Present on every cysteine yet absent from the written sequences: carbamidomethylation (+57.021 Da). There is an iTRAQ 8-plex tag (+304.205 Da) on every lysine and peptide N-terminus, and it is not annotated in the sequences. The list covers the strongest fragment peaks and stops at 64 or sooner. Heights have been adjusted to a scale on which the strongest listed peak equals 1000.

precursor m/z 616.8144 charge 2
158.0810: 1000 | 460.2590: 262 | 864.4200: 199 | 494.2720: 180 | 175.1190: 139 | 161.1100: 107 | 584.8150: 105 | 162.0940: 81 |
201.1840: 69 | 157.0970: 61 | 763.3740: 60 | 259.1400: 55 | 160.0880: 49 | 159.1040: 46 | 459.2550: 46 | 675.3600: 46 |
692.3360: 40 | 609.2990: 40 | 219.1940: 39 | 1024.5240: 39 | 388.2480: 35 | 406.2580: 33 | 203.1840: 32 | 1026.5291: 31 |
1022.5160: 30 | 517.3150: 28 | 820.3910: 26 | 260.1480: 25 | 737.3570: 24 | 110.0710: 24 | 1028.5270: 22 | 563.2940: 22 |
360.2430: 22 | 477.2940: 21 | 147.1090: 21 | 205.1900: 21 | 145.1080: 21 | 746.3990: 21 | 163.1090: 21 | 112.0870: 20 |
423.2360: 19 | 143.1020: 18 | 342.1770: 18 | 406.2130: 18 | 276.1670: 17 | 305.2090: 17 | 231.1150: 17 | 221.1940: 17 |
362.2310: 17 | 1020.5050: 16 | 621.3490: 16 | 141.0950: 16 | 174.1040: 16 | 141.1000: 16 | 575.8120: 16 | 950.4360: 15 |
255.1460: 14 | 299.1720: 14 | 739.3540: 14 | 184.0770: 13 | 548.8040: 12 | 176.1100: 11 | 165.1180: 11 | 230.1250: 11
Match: TAM[Oxidation]DAFTR, 0.99
Formula: C45[13C]7H85N14[15N]O17S
Explained intensity: 23%
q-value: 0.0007
Species: Phaeodactylum tricornutum
Precursor neutral mass: 1231.614 Da
Order taken from the database: none
Ions assigned: y1 at 175.12, y2 at 276.17, y3 at 423.24, y4 at 494.27, y5 at 609.30, b1 at 406.26, b2 at 477.29, b4 at 739.35, y2-NH3 at 259.14, y3-NH3 at 406.21, y6-CH4SO at 692.34, y7-CH4SO at 763.37, b4-CH4SO at 675.36, b5-CH4SO at 746.40, precursor-CH4SO²⁺ at 584.82, immonium R-NH3 at 112.09

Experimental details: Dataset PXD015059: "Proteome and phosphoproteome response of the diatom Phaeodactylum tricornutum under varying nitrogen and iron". Organism: Phaeodactylum tricornutum. Sample details: material: cells. The enzyme used for digestion was trypsin. Recorded on LTQ Orbitrap Velos.